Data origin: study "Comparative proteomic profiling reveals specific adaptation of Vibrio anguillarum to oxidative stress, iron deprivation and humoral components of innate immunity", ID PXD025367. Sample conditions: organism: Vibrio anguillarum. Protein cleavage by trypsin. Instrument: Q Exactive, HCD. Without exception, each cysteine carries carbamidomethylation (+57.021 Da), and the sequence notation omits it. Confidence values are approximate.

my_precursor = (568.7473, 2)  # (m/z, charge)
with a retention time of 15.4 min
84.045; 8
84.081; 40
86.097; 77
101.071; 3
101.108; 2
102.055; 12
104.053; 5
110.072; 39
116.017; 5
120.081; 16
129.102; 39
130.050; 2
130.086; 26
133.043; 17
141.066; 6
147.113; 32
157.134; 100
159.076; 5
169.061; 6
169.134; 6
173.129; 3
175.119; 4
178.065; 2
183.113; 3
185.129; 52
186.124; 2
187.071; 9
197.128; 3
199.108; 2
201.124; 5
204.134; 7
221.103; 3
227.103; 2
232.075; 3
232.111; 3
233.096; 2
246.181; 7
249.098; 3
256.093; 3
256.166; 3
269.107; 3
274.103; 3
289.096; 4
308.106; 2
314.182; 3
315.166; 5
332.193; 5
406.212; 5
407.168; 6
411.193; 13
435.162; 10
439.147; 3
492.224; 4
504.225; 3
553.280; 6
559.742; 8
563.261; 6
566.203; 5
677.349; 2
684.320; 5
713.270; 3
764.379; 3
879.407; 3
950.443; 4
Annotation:
147.113,y1
246.181,y2
406.212,y3
553.280,y4
684.320,y5
411.193,y6^2+
504.225,y8^2+
187.071,b2
129.102,y1-H2O
130.086,y1-NH3
169.061,b2-H2O
435.162,b4-H2O
566.203,b5-H2O
713.270,b6-H2O
102.055,a1
159.076,a2
559.742,prec-H2O^2+
439.147,internal-MFC
84.045,imm. E-H2O
84.081,imm. K-NH3
101.108,imm. K
104.053,imm. M
110.072,imm. H
120.081,imm. F
133.043,imm. C(cam)
First choice: EGEHMFCVK
Conf.: 99%
Mods: only the fixed ones; Chemical formula: C48H73N13O15S2; Theoretical neutral mass: 1135.4791 Da; Matched intensity: 47%; Bond coverage: 8 of 8; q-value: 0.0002; Residues the ladder does not order: none